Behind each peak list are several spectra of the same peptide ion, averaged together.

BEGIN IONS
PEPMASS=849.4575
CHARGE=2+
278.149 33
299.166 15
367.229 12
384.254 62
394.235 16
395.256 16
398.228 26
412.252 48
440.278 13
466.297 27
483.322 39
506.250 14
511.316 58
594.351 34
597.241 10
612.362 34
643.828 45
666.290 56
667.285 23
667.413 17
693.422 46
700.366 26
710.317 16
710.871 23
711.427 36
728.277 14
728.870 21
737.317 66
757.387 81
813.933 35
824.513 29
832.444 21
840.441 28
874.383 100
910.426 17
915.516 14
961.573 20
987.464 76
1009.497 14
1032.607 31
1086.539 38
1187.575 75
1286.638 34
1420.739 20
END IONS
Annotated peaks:
y2 +MK	278.15
y4 +LD	506.25
y5 +C[Carbamidomethyl]	666.29
y6 +A	737.32
y7 +H	874.38
y8 +L	987.46
y9 +V	1086.54
y10 +T	1187.58
y11 +V	1286.64
y11^2+	643.83
y12^2+ +L	700.37
y13^2+ +G	728.87
y14^2+ +G	757.39
y15^2+ +L	813.93
b4	299.17
b5 +L	412.25
b6 +V	511.32
b7 +T	612.36
b8 +V	711.43
b9 +L	824.51
b10 +H	961.57
b11 +A	1032.61
b14 +C[Carbamidomethyl]LD	1420.74
b14^2+	710.87
b5-18	394.24
b7-18	594.35
b8-18	693.42
a5	384.25
a6	483.32
prec-18^2+	840.44
y5 isotope	667.29
Top hit: ALGGLVTVLHAC[Carbamidomethyl]LDMK
Confidence in the match: very high, 99%
Chemical formula: C74H128N20O21S2
Calculated mass: 1696.9004 Da
Matched intensity: 85%
Order not shown by the fragments: L13-D14, M15-K16

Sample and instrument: Origin (species): Zea mays. Frag. method: CID.